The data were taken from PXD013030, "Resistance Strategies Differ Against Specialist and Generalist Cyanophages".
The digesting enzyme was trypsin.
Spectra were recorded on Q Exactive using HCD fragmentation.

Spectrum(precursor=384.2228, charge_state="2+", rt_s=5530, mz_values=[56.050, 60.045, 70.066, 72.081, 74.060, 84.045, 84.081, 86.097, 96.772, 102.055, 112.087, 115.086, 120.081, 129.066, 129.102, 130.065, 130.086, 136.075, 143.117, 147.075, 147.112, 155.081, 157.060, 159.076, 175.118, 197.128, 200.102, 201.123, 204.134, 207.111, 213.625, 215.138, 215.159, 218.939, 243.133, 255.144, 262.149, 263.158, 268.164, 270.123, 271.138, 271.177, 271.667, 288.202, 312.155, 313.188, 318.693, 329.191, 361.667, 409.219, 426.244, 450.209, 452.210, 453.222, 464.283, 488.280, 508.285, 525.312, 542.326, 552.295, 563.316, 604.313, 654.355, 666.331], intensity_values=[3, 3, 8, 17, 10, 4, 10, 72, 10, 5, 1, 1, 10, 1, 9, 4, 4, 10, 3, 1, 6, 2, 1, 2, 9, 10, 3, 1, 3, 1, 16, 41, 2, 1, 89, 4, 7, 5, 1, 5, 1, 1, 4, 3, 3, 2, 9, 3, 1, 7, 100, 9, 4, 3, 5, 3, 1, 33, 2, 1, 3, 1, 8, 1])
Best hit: LEVPGPR
How sure: 0.99
Modifications: none; Formula: C34H58N10O10; Explained intensity: 72%
Interpreted peaks: 426.244 y4 | 243.133 b2 | 86.097 imm. L/I | 215.138 a2 | 525.312 y5 | 72.081 imm. V | 213.625 y4^2+ | 197.128 int. VP | 175.118 y1 | 654.355 y6 | 70.066 imm. P | 409.219 y4-NH3 | 102.055 imm. E | 263.158 y5^2+ | 84.045 imm. E-H2O | 255.144 y2-NH3 | 329.191 y3 | 155.081 int. PG | 508.285 y5-NH3 | 112.087 imm. R-NH3